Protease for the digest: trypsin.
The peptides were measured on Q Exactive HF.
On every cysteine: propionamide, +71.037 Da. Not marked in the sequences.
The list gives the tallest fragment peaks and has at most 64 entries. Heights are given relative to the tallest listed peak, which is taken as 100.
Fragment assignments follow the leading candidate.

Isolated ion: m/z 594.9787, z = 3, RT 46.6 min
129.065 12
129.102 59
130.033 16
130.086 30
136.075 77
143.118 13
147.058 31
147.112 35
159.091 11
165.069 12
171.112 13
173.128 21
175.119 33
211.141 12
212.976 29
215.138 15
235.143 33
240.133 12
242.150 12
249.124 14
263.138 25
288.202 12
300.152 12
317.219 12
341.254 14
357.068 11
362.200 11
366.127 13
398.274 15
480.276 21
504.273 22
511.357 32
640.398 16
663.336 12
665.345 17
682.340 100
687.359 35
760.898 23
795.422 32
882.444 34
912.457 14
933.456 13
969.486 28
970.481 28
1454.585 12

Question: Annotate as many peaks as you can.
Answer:
m/z 129.10: y1-H2O
m/z 130.09: y1-NH3
m/z 136.08: Y immonium
m/z 143.12: int. IG-CO
m/z 147.11: y1
m/z 171.11: int. IG
m/z 211.14: b2-NH3
m/z 300.15: int. GIE
m/z 317.22: y3
m/z 341.25: b3
m/z 366.13: int. SDY
m/z 398.27: b4
m/z 480.28: y4
m/z 511.36: b5
m/z 640.40: b6
m/z 682.34: y6
m/z 795.42: y7
m/z 882.44: y8
m/z 969.49: y9
m/z 970.48: y9 13C

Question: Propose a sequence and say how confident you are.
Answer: KVIGIECSSISDYAVK (strong, 90%)